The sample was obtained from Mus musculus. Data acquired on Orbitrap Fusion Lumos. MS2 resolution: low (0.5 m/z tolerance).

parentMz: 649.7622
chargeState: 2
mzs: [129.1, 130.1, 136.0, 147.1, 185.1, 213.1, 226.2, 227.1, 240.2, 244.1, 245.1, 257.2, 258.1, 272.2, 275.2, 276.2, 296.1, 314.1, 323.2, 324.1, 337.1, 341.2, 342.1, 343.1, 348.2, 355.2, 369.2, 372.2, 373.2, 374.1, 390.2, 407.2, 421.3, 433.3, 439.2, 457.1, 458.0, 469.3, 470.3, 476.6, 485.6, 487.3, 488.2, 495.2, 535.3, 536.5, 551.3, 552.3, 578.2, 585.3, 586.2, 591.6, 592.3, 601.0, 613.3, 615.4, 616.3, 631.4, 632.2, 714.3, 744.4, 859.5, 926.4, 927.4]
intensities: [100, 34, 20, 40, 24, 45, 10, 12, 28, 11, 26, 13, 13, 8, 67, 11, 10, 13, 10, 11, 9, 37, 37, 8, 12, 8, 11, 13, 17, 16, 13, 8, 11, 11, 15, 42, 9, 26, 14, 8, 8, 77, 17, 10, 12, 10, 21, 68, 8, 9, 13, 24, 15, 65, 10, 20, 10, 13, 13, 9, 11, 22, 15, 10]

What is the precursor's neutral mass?
The neutral mass is 1297.510 Da, from (m/z − 1.00728) × 2.

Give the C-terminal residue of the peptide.
K (lysine).

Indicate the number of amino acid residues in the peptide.
It has 11 residues.

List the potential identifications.
DPQDEES[Phospho]AVTK (confidence 90%); EKDEDPDVS[Phospho]GK (confidence 5%)

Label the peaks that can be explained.
- y1-H2O, 129.1
- y5-H3PO4, 487.3
- prec-H3PO4++, 601.0
- b2, 213.1
- y1, 147.1
- b3, 341.2
- a2, 185.1
- y5-H3PO4 isotope, 488.2
- b4-NH3, 439.2
- y10++, 592.3
- b3-NH3, 324.1
- b3-H2O, 323.2
- y5 or b5, 585.3
- y6 or b6, 714.3